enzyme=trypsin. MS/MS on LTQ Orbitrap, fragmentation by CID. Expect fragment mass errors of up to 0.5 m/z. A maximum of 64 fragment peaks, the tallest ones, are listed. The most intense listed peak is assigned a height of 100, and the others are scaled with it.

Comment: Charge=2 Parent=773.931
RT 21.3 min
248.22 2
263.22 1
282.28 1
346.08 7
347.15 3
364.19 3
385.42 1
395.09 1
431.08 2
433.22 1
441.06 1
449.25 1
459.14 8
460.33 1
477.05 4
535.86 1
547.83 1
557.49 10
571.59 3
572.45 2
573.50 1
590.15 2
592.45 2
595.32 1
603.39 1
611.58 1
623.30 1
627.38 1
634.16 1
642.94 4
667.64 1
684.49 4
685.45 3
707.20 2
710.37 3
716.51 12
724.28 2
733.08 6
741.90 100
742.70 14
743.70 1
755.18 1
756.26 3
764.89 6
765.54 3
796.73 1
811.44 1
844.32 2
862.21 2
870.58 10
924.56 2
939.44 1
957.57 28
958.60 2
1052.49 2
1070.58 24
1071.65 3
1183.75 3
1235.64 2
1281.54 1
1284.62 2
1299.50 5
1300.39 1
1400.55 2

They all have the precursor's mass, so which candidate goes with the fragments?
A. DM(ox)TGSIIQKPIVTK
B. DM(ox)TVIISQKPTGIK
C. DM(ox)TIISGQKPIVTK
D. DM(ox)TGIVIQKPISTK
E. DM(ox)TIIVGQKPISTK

It is C, DM(ox)TIISGQKPIVTK. Matched b and y ions: 15 for A, 8 for B, 21 for C, 10 for D and 15 for E.

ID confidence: high
Fragment annotation: 346.08 b3-H2O; 364.19 b3; 459.14 b4-H2O; 477.05 b4; 557.49 y5; 642.94 y12^2; 716.51 y13^2 or b7-H2O; 764.89 precursor-H2O^2; 844.32 b8-H2O; 870.58 y8; 957.57 y9; 958.60 y9 isotope; 1070.58 y10; 1071.65 y10 isotope; 1183.75 y11; 1284.62 y12; 1299.50 b12; 1300.39 b12 isotope